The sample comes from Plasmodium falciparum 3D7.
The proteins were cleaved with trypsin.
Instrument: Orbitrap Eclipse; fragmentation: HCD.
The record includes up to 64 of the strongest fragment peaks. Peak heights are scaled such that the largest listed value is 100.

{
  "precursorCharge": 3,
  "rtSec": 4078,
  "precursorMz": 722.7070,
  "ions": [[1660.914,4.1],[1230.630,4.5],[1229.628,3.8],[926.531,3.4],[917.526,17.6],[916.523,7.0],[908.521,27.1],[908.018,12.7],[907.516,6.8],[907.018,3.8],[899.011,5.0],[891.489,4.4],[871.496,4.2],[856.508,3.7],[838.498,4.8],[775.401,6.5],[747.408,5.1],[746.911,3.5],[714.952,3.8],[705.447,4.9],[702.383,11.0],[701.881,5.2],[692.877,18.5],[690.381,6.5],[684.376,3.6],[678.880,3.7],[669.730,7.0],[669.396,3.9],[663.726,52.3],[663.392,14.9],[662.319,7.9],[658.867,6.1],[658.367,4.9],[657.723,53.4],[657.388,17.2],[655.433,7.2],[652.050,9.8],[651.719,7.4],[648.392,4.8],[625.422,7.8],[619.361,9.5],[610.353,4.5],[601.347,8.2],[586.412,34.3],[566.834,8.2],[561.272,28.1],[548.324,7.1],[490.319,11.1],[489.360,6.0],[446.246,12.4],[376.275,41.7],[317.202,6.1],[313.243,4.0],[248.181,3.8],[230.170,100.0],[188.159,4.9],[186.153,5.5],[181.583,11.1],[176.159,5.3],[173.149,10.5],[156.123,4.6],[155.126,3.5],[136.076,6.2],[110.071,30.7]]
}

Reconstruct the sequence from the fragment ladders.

Charge 3+ and m/z 722.7070 put the neutral mass of the precursor at 2165.099 Da.

With water plus a proton (19.018) as the starting point, the y ladder from the C-terminus reads:
y1 376.275: +357.257 = K(+229.16)
y2 489.360: +113.085 = L/I
y3 586.412: +97.052 = P
The last y ion falls 1579.69 short of MH+, which corresponds to residues left unassigned

From the N-terminus, the b series, with one proton (1.007) as its origin:
b1 317.202: +316.195 = S with the terminal +229.16
b2 446.246: +129.044 = E
b3 561.272: +115.026 = D
b4 662.319: +101.047 = T
b5 775.401: +113.082 = L/I

The complement of y 586.412 lies 805.30 from b 775.401: residues left unassigned

What the steps support is (tmt)-SEDTL[805.30 Da]PLK(tmt); they leave the rest open. L = Leu or Ile.

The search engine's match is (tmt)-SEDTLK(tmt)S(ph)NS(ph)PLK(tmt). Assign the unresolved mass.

- K(tmt)S(ph)NS(ph): calculated 805.298, observed 805.30
Its calculated mass is 2165.099 Da, and the precursor gives 2165.099.

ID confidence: 99%
Matched peaks: {"230.17": "cleaved tag", "317.20": "b1", "376.28": "y1", "446.25": "b2", "489.36": "y2", "561.27": "b3", "566.83": "b6(2+)", "586.41": "y3", "601.35": "b7-98(2+)", "655.43": "y4-98", "658.37": "b8-98(2+)", "658.87": "b8-98(2+) 13C", "662.32": "b4", "747.41": "a5", "775.40": "b5"}